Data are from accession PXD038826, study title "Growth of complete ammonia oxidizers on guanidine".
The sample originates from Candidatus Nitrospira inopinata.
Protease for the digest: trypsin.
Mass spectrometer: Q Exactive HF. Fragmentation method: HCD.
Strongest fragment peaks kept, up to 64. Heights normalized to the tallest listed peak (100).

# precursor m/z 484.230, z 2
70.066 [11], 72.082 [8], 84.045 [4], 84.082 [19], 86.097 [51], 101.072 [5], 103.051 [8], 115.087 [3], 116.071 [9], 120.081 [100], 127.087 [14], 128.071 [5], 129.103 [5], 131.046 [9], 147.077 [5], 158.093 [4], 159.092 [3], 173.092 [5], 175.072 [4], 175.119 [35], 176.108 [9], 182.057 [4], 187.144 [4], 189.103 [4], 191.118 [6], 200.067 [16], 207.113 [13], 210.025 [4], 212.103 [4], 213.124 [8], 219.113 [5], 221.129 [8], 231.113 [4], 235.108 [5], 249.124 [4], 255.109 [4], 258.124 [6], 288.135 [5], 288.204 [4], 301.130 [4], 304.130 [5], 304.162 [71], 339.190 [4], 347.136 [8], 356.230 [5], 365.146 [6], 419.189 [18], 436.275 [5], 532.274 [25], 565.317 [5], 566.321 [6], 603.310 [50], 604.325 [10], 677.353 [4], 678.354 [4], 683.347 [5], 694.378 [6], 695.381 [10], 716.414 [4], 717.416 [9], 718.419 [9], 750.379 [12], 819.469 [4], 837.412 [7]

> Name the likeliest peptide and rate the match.
(+43.01)-SSFAIDER 90%

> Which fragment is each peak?
120.081 imm. F; 304.162 y2; 86.097 imm. L/I; 603.310 y5; 175.119 y1; 532.274 y4; 419.189 y3; 200.067 b2-H2O; 207.113 internal-SF-CO; 750.379 y6; 131.046 b1; 347.136 b3-H2O; 103.051 a1; 837.412 y7; 191.118 internal-FA-CO; 258.124 y4-NH3^2+; 365.146 b3; 219.113 internal-FA; 235.108 internal-SF; 158.093 y1-NH3; 84.045 imm. E-H2O

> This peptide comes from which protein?
Uncharacterized protein (NITINOP_0233, A0A0S4KPF0), residues 33 to 40.

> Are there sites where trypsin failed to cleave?
It has none.

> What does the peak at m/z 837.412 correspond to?
The peak at m/z 837.412 comes from y7, that is, the last 7 residues (SFAIDER), charge 1+.